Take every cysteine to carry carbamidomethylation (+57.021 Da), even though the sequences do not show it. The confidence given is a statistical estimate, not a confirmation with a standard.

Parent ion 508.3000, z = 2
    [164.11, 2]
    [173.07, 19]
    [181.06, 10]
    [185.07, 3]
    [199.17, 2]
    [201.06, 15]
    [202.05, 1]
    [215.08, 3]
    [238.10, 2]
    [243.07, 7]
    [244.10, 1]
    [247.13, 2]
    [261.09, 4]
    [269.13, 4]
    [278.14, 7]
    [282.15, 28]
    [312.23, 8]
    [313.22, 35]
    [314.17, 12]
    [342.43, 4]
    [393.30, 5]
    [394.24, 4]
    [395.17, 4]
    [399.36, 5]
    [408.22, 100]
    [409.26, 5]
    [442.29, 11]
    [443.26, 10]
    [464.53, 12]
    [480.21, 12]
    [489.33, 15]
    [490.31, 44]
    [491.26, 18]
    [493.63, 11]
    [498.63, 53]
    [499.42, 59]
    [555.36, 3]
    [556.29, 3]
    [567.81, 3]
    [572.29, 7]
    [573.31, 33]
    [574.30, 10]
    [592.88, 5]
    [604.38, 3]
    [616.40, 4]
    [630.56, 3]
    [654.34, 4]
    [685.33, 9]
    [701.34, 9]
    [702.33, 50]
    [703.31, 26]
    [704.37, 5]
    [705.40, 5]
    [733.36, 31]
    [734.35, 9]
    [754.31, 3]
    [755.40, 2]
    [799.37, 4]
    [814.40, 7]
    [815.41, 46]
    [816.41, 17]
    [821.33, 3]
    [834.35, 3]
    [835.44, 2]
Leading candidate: SLLEMEK(+4.03)R(+6.02) (very likely, 90%)
Molecular formula: C36[13C]6H72[2H]4N12O14S | Monoisotopic mass: 1014.5777 Da | Mass error: +7.6 ppm | Matched intensity: 56% | Bond coverage: 6 of 7 | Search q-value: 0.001 | From protein: Protein phosphatase 1 regulatory subunit 12A (PPP1R12A, O14974) | Species: Homo sapiens | Neutral mass: 1014.585 Da | Order not shown by the fragments: S1-L2
Marked peaks: {"164.11": "y1-NH3", "173.07": "a2", "181.06": "y1", "201.06": "b2", "313.22": "y2", "314.17": "b3", "408.22": "y6++", "442.29": "y3", "443.26": "b4", "499.42": "parent-H2O++", "555.36": "y4-H2O", "573.31": "y4", "574.30": "b5", "685.33": "b6-H2O or y5-NH3", "702.33": "y5", "703.31": "b6", "704.37": "b6 isotope", "815.41": "y6", "816.41": "y6 isotope", "835.44": "b7"}

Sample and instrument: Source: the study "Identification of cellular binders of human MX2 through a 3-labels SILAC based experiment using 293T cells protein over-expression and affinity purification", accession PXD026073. The sample was prepared from Homo sapiens. Sample conditions: strain: 293T; material: cell lysate; extract: streptavidin affinity purification. Proteins were proteolysed with trypsin. Analysis was carried out on LTQ Orbitrap Velos. Fragment tolerance: 0.5 m/z.